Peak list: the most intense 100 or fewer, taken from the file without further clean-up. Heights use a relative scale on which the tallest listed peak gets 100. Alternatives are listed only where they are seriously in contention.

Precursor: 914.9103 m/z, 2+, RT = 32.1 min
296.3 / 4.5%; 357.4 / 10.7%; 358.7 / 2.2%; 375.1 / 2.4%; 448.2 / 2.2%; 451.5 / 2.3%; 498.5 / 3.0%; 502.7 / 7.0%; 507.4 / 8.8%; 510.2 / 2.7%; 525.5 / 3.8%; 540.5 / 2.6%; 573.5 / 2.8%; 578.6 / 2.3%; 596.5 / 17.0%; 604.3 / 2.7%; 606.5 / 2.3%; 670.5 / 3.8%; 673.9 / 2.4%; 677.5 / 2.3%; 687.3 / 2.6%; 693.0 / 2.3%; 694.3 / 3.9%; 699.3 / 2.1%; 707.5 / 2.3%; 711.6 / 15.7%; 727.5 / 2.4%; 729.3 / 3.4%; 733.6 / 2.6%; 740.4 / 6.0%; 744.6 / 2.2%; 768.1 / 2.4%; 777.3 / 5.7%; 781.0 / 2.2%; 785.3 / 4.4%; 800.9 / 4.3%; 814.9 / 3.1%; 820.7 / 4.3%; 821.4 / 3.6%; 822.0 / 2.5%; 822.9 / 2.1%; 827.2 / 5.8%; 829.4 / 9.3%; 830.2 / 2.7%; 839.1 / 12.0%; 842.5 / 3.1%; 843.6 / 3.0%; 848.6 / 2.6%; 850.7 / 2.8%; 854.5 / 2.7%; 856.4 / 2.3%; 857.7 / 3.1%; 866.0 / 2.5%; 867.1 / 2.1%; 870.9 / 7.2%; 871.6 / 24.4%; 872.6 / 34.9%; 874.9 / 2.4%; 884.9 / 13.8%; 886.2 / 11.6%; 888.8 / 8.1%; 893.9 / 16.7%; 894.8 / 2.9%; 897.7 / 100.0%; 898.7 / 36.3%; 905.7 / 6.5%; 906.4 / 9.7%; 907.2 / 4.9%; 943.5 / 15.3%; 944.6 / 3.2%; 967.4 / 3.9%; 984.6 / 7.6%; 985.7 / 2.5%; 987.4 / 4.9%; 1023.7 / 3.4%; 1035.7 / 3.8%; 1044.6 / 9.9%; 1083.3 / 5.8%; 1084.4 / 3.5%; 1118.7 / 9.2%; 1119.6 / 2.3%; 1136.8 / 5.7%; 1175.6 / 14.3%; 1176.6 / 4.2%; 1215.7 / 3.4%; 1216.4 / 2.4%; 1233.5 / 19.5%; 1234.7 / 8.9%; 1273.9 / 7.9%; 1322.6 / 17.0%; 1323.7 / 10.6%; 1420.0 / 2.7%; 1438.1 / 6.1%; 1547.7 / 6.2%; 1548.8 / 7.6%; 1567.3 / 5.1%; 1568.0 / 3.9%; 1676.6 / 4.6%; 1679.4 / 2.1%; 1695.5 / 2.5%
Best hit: K[+6.0201]QEDFMTTMDANEEK[+6.0201]
Conf.: 99%
Runners-up: -
Modified residues: a heavy SILAC label on K1 and a heavy SILAC label on K15
Molecular formula: C62[13C]12H117N19O30S2
Calculated monoisotopic mass: 1827.8058 Da
Explained intensity: 28%
Backbone bonds with an ion: 9 of 14
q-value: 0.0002
Source protein: Spectrin beta chain, non-erythrocytic 1 (Sptbn1, Q62261)
Observed mass: 1827.806 Da
Order not shown by the fragments: K1-D4, N12-E13, E14-K15
Fragment matches: 507.4 is b(4), 525.5 is y(4), 596.5 is y(5), 694.3 is y(6)-17, 711.6 is y(6), 785.3 is b(6), 839.1 is b(14)^2+ or y(14)-18^2+, 842.5 is y(7), 943.5 is y(8), 944.6 is y(8) isotope, 1044.6 is y(9), 1118.7 is b(9), 1119.6 is b(9) isotope, 1175.6 is y(10), 1176.6 is y(10) isotope, 1215.7 is b(10)-18, 1233.5 is b(10), 1234.7 is b(10) isotope, 1322.6 is y(11), 1323.7 is y(11) isotope, 1547.7 is b(13), 1548.8 is y(13)-18

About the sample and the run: Sampled organism(s): Mus musculus. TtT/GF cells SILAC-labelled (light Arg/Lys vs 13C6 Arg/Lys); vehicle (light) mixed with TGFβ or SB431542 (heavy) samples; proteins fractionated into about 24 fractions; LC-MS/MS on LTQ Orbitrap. Experimental condition: strain: TtT/GF; material: cultured cells; silac mix: vehicle (light) and TGFβ (heavy); fraction: fraction 2. Proteolysis was carried out with trypsin. Mass spectrometer: LTQ Orbitrap. Fragment m/z values are accurate only to about 0.5.